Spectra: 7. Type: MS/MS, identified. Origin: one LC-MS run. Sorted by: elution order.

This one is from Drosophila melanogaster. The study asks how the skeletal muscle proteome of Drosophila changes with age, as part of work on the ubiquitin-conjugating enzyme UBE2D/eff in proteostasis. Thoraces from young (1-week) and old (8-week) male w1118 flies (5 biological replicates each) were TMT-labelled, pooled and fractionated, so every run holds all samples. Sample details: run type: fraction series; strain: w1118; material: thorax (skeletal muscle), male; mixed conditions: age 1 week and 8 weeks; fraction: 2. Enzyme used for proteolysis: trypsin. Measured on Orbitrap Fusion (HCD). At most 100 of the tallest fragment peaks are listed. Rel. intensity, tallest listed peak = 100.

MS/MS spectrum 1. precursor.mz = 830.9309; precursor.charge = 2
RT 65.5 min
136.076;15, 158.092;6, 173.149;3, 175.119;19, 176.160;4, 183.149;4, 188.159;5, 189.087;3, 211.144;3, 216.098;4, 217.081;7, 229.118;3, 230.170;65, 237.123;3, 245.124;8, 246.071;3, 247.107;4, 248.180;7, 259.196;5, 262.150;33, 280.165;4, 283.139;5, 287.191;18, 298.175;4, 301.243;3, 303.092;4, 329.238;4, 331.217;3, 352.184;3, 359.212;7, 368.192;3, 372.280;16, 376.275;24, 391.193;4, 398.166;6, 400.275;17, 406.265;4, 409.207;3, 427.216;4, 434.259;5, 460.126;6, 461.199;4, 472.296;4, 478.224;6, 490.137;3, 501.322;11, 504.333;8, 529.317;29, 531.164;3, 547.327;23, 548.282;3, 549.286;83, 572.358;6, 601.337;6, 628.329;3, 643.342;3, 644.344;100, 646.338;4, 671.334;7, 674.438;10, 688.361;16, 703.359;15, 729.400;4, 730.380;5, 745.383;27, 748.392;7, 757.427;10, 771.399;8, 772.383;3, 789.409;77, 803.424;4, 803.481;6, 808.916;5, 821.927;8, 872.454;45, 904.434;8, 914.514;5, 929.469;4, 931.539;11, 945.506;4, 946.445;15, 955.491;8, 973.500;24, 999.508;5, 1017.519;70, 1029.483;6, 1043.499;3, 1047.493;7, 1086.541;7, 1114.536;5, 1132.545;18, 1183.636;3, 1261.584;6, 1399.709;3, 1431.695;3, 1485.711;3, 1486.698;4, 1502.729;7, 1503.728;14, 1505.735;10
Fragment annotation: 644.344 is b4; 789.409 is y7; 1017.519 is y9; 230.170 is whole tag; 872.454 is b6; 262.150 is y2; 529.317 is b3; 973.500 is b7; 175.119 is y1; 287.191 is b1; 1132.545 is y10; 400.275 is b2; 688.361 is y6; 372.280 is a2; 501.322 is a3; 757.427 is b5; 955.491 is b7-H2O; 904.434 is y8; 245.124 is y2-NH3; 771.399 is y7-H2O; 821.927 is precursor-H2O 2+; 217.081 is int DT; 671.334 is y6-NH3; 478.224 is y4; 158.092 is y1-NH3; 1261.584 is y11; 999.508 is y9-H2O; 1114.536 is y10-H2O; 259.196 is a1; 945.506 is a7; 298.175 is int PLS; 280.165 is int PLS-H2O; 461.199 is y4-NH3; 183.149 is int PL-CO; 391.193 is y3; 427.216 is int LDTP; 189.087 is int DT-CO; 211.144 is int PL; 1183.636 is b9; 229.118 is int DL; 772.383 is y7-NH3; 1399.709 is b11
Putative peptide: (tmt)-GLEDLDTPLSESR (confident)
Mods: a TMT 6/10/11-plex tag on the N-terminus; Error: -2.8 ppm; Matched intensity: 60%; Protein's organism: Drosophila melanogaster

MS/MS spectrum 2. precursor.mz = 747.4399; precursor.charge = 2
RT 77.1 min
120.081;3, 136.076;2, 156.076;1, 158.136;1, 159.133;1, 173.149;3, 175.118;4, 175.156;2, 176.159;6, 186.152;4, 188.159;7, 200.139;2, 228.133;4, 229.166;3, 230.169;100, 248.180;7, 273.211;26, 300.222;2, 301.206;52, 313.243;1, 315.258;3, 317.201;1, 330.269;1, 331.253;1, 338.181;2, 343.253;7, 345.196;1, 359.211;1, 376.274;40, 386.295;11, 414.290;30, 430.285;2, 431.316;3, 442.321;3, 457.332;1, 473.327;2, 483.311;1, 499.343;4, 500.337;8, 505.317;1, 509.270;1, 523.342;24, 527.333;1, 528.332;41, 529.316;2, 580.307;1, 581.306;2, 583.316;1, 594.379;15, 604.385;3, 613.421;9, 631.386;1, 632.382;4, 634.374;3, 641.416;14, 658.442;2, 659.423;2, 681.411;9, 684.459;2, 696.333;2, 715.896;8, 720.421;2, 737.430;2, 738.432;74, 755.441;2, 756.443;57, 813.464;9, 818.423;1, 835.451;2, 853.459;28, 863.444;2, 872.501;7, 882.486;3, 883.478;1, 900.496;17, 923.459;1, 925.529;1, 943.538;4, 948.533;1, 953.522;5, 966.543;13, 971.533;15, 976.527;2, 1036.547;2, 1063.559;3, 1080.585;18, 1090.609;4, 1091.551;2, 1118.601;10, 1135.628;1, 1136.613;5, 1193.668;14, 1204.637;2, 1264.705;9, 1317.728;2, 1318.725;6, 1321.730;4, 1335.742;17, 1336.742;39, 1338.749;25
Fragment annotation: 230.169 is whole tag; 738.432 is y5; 756.443 is b5; 301.206 is b1; 528.332 is b3; 376.274 is y1; 414.290 is b2; 853.459 is y6; 273.211 is a1; 523.342 is y2; 1080.585 is y8; 900.496 is b7; 594.379 is y3; 971.533 is b8; 641.416 is b4; 1193.668 is y9; 966.543 is y7; 386.295 is a2; 1118.601 is b9; 613.421 is a4; 681.411 is y4; 813.464 is b6; 500.337 is a3; 872.501 is a7; 953.522 is b8-H2O; 943.538 is a8; 228.133 is int LN; 1090.609 is a9; 882.486 is b7-H2O; 120.081 is Imm-F; 1063.559 is y8-NH3; 720.421 is y5-H2O; 835.451 is y6-H2O; 200.139 is int LN-CO; 948.533 is y7-H2O
Putative peptide: (tmt)-ALNLDGSAFK(tmt) (confident)
Mods: a TMT 6/10/11-plex tag on the N-terminus and a TMT 6/10/11-plex tag on K10; Error: -0.2 ppm; Matched intensity: 73%; Protein's organism: Drosophila melanogaster

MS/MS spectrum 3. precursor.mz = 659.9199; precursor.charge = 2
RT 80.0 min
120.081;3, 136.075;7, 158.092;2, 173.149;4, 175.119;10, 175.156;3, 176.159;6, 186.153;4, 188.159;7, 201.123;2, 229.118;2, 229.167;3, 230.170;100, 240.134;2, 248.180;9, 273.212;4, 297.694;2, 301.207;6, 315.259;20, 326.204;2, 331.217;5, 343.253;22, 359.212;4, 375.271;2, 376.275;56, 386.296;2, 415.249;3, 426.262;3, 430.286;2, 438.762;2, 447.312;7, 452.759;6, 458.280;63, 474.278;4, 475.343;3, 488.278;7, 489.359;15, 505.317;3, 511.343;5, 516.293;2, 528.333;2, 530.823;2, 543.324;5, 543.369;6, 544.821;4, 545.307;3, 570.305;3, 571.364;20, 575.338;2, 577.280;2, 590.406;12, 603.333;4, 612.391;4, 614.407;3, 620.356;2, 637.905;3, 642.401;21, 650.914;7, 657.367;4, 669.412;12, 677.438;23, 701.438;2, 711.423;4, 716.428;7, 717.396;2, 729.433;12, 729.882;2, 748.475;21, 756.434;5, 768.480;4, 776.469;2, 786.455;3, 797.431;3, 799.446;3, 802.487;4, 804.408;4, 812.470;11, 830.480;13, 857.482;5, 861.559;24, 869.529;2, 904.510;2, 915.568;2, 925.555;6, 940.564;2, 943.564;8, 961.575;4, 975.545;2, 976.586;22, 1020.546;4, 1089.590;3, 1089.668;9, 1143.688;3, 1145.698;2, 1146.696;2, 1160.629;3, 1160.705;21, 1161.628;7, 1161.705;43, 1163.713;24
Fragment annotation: 230.170 is whole tag; 458.280 is b2; 376.275 is y1; 861.559 is y6; 677.438 is y4; 343.253 is b1; 976.586 is y7; 642.401 is b4; 748.475 is y5; 315.259 is a1; 571.364 is b3; 489.359 is y2; 830.480 is b6; 590.406 is y3; 729.433 is b5; 812.470 is b6-H2O; 943.564 is b7; 650.914 is precursor-H2O 2+; 925.555 is b7-H2O; 543.369 is a3; 802.487 is a6; 711.423 is b5-H2O; 614.407 is a4; 701.438 is a5; 915.568 is a7; 430.286 is a2; 201.123 is int DL-CO; 229.118 is int DL
Putative peptide: (tmt)-IDLASTIK(tmt) (confident)
Mods: a TMT 6/10/11-plex tag on the N-terminus and a TMT 6/10/11-plex tag on K8; Error: -1.6 ppm; Matched intensity: 59%; Protein's organism: Drosophila melanogaster

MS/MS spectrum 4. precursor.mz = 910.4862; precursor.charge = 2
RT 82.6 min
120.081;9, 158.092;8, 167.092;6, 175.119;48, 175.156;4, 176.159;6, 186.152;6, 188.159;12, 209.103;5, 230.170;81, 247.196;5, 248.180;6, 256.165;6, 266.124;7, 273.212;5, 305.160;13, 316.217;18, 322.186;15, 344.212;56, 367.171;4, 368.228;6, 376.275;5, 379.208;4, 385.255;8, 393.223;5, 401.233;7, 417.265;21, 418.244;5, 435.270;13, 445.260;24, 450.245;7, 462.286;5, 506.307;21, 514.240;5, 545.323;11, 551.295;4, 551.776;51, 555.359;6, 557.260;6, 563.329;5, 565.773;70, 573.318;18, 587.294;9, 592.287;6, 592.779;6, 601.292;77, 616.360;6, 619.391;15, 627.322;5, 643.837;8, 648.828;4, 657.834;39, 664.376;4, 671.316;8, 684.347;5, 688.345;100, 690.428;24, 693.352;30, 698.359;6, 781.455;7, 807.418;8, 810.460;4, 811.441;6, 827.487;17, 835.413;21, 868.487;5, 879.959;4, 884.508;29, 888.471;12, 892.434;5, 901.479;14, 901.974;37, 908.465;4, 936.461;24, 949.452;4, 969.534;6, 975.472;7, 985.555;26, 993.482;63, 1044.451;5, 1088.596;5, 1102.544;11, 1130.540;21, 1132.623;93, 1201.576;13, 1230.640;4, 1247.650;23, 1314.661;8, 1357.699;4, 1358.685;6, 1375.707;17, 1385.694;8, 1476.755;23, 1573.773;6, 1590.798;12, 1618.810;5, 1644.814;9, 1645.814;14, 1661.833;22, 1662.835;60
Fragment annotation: 688.345 is b4; 1132.623 is y10; 230.170 is whole tag; 601.292 is b9 2+; 565.773 is b8 2+; 993.482 is b7; 344.212 is b1; 175.119 is y1; 657.834 is b10 2+; 901.974 is precursor-NH3 2+; 693.352 is b11 2+; 884.508 is y8; 985.555 is y9; 936.461 is b6; 445.260 is b2; 690.428 is y6; 1247.650 is y11; 1476.755 is y13; 506.307 is y4; 835.413 is b5; 1130.540 is b8; 417.265 is a2; 316.217 is a1; 573.318 is b3; 1375.707 is y12; 827.487 is y7; 322.186 is y2; 619.391 is y5; 901.479 is precursor-H2O 2+; 305.160 is y2-NH3; 1201.576 is b9; 435.270 is y3; 1102.544 is a8; 545.323 is a3; 120.081 is Imm-F; 1314.661 is b10; 1385.694 is b11; 671.316 is b4-NH3; 807.418 is a5; 158.092 is y1-NH3; 266.124 is int GHA; 975.472 is b7-H2O; 1358.685 is y12-NH3; 592.287 is b9-H2O 2+; 592.779 is b9-NH3 2+; 256.165 is int ALA; 557.260 is b8-NH3 2+; 209.103 is int HA; 393.223 is int HALA; 684.347 is b11-H2O 2+; 418.244 is y3-NH3; 1357.699 is y12-H2O; 379.208 is int GHAL; 908.465 is a6; 367.171 is int TGHA; 810.460 is y7-NH3; 648.828 is b10-H2O 2+
Putative peptide: (tmt)-NTQDFTGHALALFR (confident)
Mods: a TMT 6/10/11-plex tag on the N-terminus; Error: -0.1 ppm; Matched intensity: 76%; Protein's organism: Drosophila melanogaster

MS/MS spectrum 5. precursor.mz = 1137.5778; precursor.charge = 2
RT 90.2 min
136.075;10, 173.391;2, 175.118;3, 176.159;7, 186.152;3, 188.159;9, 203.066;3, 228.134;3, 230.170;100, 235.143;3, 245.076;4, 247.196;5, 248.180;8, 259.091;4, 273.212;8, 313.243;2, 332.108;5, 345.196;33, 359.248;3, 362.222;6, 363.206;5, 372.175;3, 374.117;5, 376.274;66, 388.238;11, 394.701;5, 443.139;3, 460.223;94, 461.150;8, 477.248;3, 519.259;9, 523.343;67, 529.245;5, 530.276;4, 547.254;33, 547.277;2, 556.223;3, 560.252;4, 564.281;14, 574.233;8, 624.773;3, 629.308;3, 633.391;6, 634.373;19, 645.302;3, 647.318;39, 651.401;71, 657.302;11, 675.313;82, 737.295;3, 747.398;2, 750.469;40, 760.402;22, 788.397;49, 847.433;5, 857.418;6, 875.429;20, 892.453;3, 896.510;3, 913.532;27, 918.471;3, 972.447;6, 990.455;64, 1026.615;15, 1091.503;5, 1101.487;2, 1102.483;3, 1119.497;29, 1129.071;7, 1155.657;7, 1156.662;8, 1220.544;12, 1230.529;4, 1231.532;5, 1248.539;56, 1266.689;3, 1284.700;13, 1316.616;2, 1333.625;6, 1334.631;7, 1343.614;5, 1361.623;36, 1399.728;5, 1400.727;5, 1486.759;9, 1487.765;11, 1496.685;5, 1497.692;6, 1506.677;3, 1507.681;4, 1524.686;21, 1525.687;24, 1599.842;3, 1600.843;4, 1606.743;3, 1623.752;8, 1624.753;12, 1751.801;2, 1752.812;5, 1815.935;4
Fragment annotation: 230.170 is whole tag; 460.223 is b2; 675.313 is b4; 651.401 is y3; 523.343 is y2; 376.274 is y1; 990.455 is b7; 1248.539 is b9; 788.397 is b5; 750.469 is y4; 647.318 is a4; 1361.623 is b10; 547.254 is b3; 345.196 is b1; 1119.497 is b8; 913.532 is y5; 1525.687 is b11 M+1; 760.402 is a5; 1524.686 is b11; 875.429 is b6; 634.373 is y3-NH3; 1026.615 is y6; 1284.700 is y8; 1220.544 is a9; 1624.753 is b12 M+1; 1487.765 is y10 M+1; 657.302 is b4-H2O; 136.075 is Imm-Y; 519.259 is a3; 1486.759 is y10; 461.150 is int SDEE; 1623.752 is b12; 1156.662 is y7 M+1; 1334.631 is a10 M+1; 1129.071 is precursor-NH3 2+; 1155.657 is y7; 1497.692 is a11 M+1; 857.418 is b6-H2O; 972.447 is b7-H2O; 633.391 is y3-H2O; 1333.625 is a10; 1400.727 is y9 M+1; 1343.614 is b10-H2O; 1399.728 is y9; 1496.685 is a11; 1231.532 is b9-H2O M+1; 1091.503 is a8; 332.108 is int SDE; 847.433 is a6; 529.245 is b3-H2O; 374.117 is int DEE; 1230.529 is b9-H2O; 259.091 is int EE; 1600.843 is y11 M+1; 245.076 is int DE; 1507.681 is b11-H2O M+1; 1599.842 is y11; 1506.677 is b11-H2O; 203.066 is int DS; 1102.483 is b8-H2O M+1; 896.510 is y5-NH3; 1266.689 is y8-H2O; 359.248 is y1-NH3; 372.175 is int EEL; 228.134 is int VQ; 1101.487 is b8-H2O; 1751.801 is b13
Putative peptide: (tmt)-DDSQLSDEELYVQFK(tmt) (confident)
Mods: a TMT 6/10/11-plex tag on the N-terminus and a TMT 6/10/11-plex tag on K15; Error: -2.6 ppm; Matched intensity: 89%; Protein's organism: Drosophila melanogaster

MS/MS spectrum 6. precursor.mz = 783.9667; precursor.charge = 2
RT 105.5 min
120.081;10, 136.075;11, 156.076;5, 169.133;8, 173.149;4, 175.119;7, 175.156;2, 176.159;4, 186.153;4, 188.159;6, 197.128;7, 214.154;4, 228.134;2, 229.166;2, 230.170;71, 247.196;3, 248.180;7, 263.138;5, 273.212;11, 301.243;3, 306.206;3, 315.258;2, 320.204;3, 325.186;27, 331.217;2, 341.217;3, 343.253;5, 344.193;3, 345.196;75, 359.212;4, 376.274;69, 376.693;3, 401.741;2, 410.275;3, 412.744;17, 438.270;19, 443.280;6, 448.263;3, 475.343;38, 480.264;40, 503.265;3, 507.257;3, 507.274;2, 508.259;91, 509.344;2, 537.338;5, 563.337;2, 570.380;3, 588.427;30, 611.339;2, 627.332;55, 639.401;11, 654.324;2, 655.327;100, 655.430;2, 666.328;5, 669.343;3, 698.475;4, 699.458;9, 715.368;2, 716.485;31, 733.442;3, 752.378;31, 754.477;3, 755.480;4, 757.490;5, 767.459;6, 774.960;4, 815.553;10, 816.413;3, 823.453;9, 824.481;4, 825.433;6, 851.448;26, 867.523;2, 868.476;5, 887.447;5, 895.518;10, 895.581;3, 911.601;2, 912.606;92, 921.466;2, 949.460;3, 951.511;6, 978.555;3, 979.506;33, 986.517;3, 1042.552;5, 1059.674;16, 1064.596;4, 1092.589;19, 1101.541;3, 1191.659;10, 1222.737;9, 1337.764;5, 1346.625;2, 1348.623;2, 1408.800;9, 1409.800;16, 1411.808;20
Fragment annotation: 655.327 is b3; 912.606 is y6; 508.259 is b2; 345.196 is b1; 230.170 is whole tag; 376.274 is y1; 627.332 is a3; 480.264 is a2; 475.343 is y2; 979.506 is b6; 752.378 is b4; 716.485 is y4; 588.427 is y3; 325.186 is int PVQ; 851.448 is b5; 438.270 is int PVQL; 1092.589 is b7; 1059.674 is y7; 136.075 is Imm-Y; 1191.659 is b8; 120.081 is Imm-F; 815.553 is y5; 699.458 is y4-NH3; 1222.737 is y8; 823.453 is a5; 169.133 is int PV-CO; 197.128 is int PV; 951.511 is a6; 537.338 is int PVQLV; 774.960 is precursor-H2O 2+; 698.475 is y4-H2O; 1064.596 is a7; 507.257 is int YFPV; 341.217 is int VQL; 895.581 is y6-NH3; 228.134 is int VQ
Putative peptide: (tmt)-DYFPVQLVK(tmt) (confident)
Mods: a TMT 6/10/11-plex tag on the N-terminus and a TMT 6/10/11-plex tag on K9; Error: -2.2 ppm; Matched intensity: 77%; Protein's organism: Drosophila melanogaster

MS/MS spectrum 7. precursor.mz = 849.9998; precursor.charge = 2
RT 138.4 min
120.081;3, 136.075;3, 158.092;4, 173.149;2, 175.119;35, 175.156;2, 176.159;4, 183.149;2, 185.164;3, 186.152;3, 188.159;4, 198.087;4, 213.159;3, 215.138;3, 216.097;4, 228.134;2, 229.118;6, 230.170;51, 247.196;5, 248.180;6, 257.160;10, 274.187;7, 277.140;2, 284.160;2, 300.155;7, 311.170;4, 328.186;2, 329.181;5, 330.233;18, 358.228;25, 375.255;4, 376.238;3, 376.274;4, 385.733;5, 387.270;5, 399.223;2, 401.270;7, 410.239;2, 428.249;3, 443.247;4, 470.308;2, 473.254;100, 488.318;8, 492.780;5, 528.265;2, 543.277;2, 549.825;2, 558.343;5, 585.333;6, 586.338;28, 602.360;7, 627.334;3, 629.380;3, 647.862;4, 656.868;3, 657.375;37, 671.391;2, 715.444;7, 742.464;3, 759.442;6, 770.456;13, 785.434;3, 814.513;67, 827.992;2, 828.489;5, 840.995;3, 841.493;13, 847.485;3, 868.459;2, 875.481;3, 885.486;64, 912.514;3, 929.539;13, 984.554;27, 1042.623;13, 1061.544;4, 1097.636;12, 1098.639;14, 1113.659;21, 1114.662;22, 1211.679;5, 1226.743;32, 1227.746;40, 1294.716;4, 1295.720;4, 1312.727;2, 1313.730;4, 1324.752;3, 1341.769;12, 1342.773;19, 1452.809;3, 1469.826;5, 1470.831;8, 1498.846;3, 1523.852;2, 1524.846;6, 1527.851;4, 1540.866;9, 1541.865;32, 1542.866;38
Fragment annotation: 473.254 is b2; 814.513 is y7; 885.486 is b6; 230.170 is whole tag; 1227.746 is y11 M+1; 657.375 is b4; 175.119 is y1; 1226.743 is y11; 586.338 is b3; 984.554 is b7; 358.228 is b1; 1114.662 is y10 M+1; 1113.659 is y10; 1342.773 is y12 M+1; 330.233 is a1; 1098.639 is b8 M+1; 841.493 is precursor-NH3 2+; 1042.623 is y9; 770.456 is b5; 929.539 is y8; 1341.769 is y12; 1097.636 is b8; 257.160 is y2-NH3; 488.318 is y4; 602.360 is y5; 300.155 is int DIA; 715.444 is y6; 274.187 is y2; 585.333 is y5-NH3; 229.118 is int DI; 387.270 is y3; 329.181 is int LNT; 1211.679 is b9; 558.343 is a3; 198.087 is int NT-H2O; 216.097 is int NT; 311.170 is int LNT-H2O; 158.092 is y1-NH3; 1295.720 is b10-H2O M+1; 1294.716 is b10-H2O; 213.159 is int VL; 185.164 is int VL-CO; 912.514 is y8-NH3; 840.995 is precursor-H2O 2+; 742.464 is a5; 629.380 is a4; 428.249 is int VLNT; 1324.752 is y12-NH3; 215.138 is int TI; 1312.727 is b10; 671.391 is y12 2+; 470.308 is y4-H2O; 328.186 is int LDV; 868.459 is b6-NH3; 228.134 is int LN; 399.223 is int ALDV
Putative peptide: (tmt)-QDIALDVLNTIVR (confident)
Mods: a TMT 6/10/11-plex tag on the N-terminus; Error: -1.7 ppm; Matched intensity: 78%; Protein's organism: Drosophila melanogaster